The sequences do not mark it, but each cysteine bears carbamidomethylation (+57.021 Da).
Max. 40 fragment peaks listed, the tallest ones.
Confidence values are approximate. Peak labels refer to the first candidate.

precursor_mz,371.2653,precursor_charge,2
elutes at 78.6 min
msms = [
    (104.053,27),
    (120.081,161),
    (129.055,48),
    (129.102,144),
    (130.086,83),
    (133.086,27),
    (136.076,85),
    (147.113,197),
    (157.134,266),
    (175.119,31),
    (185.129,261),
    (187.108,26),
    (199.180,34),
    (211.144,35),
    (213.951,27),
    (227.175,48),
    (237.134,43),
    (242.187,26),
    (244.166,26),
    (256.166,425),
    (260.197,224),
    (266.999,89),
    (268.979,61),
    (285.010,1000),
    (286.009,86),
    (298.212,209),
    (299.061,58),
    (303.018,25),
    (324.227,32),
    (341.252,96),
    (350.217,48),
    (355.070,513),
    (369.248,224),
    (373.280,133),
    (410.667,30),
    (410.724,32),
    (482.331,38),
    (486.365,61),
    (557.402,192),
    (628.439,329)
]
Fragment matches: [(256.166, "b3"), (628.439, "y6"), (157.134, "a2"), (185.129, "b2"), (260.197, "y2"), (369.248, "b4"), (298.212, "int(ALL)"), (147.113, "y1"), (557.402, "y5"), (129.102, "y1-18"), (373.280, "y3"), (341.252, "a4"), (130.086, "y1-17"), (486.365, "y4"), (227.175, "int(LL)"), (482.331, "b5"), (199.180, "int(LL-28)"), (242.187, "y2-18")]
Suggested sequence: LAALLLK
Est. probability: 0.80
Alternatives: IAIALIK (prob. 0.05)
Precursor neutral mass: 740.516 Da

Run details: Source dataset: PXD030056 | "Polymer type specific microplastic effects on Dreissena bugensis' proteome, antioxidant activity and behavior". The origin of the sample is Dreissena rostriformis bugensis. Recorded for this sample: material: digestive gland. The enzyme used for digestion was trypsin. The mass spectrometer used for acquisition was Q Exactive HF-X.